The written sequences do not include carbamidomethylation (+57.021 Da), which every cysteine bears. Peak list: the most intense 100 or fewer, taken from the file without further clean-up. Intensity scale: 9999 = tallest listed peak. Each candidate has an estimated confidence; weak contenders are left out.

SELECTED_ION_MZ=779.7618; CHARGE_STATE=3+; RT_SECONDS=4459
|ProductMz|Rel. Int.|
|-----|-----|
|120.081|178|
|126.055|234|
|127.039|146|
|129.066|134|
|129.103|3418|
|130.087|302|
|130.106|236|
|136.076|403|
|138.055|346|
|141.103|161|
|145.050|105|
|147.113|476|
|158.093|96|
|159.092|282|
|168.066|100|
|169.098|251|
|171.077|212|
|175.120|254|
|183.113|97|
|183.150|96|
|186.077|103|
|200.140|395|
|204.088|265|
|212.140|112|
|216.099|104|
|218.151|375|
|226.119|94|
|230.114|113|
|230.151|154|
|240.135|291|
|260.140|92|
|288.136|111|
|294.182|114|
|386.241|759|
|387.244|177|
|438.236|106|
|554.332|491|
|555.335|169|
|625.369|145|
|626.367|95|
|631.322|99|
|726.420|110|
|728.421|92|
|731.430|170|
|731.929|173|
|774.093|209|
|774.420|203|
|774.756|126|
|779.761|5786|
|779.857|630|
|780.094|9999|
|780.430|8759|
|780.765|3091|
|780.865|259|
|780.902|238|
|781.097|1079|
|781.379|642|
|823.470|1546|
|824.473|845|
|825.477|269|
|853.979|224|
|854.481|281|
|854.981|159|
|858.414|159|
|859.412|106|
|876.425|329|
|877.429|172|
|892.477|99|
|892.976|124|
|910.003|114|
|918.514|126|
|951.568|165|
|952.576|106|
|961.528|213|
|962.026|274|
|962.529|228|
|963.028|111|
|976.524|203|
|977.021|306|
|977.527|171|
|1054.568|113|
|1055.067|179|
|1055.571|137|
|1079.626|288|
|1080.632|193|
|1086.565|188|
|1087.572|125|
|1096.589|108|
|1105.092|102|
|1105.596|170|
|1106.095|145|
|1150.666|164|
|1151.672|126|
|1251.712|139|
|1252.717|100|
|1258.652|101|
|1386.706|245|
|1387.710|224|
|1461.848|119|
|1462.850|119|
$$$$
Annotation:
y1 +K: 147.113
y2 +A: 218.151
y4 +PA: 386.241
y6 +PA: 554.332
y7 +A: 625.369
y8 +T: 726.420
y9 +P: 823.470
y10 +K: 951.568
y12 +GA: 1079.626
y13 +A: 1150.666
y14 +T: 1251.712
y16 +PL: 1461.848
y16++: 731.430
y19++ +GTS: 853.979
y21++ +SQ: 961.528
y22++ +W: 1054.568
y23++ +T: 1105.092
b2 +KT: 230.151
b5 +WSQ: 631.322
b8 +GTS: 876.425
b10 +PL: 1086.565
b12 +TA: 1258.652
b14 +GA: 1386.706
b18++: 892.477
b20++ +PA: 976.524
y1-H2O: 129.103
y1-NH3: 130.087
y2-H2O: 200.140
b2-H2O: 212.140
b8-H2O: 858.414
prec+++: 779.761
int AG: 129.066
int AP-CO: 141.103
int AP: 169.098
int SQ: 216.099
int TAG: 230.114
int APA: 240.135
int TW-CO: 260.140
int TW: 288.136
int PTAPA: 438.236
imm(W): 159.092
y1-H2O M+1: 130.106
y4 M+1: 387.244
y6 M+1: 555.335
y7 M+1: 626.367
y16++ M+1: 731.929
prec+++ M+1: 780.094
prec+++ M+2: 780.430
prec+++ M+3: 780.765
y9 M+1: 824.473
y9 M+2: 825.477
y19++ M+1: 854.481
y19++ M+2: 854.981
b8-H2O M+1: 859.412
b8 M+1: 877.429
b18++ M+1: 892.976
y10 M+1: 952.576
y21++ M+1: 962.026
y21++ M+2: 962.529
y21++ M+3: 963.028
b20++ M+1: 977.021
b20++ M+2: 977.527
y22++ M+1: 1055.067
y22++ M+2: 1055.571
y12 M+1: 1080.632
b10 M+1: 1087.572
y23++ M+1: 1105.596
y23++ M+2: 1106.095
y13 M+1: 1151.672
y14 M+1: 1252.717
b14 M+1: 1387.710
y16 M+1: 1462.850
Peptide call: KTWSQGTSPLTAGAKPTAPAPAAK (prob. 99%)
Calculated monoisotopic mass: 2336.2488 Da; Precursor mass error: +6.3 ppm; Explained intensity: 87%; Bond coverage: 16 of 23; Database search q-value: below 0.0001; Neutral mass: 2336.264 Da; Order not shown by the fragments: S4-Q5, G6-S8, P9-L10, G13-A14, P19-A20, P21-A22

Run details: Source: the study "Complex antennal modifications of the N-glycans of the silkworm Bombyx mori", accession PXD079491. Species sampled: Bombyx mori. Experimental condition: extract: HILIC glycopeptide enrichment, trypsin in-solution digest. Cleaved with trypsin. Fragment spectra were generated by HCD and measured on Q Exactive HF.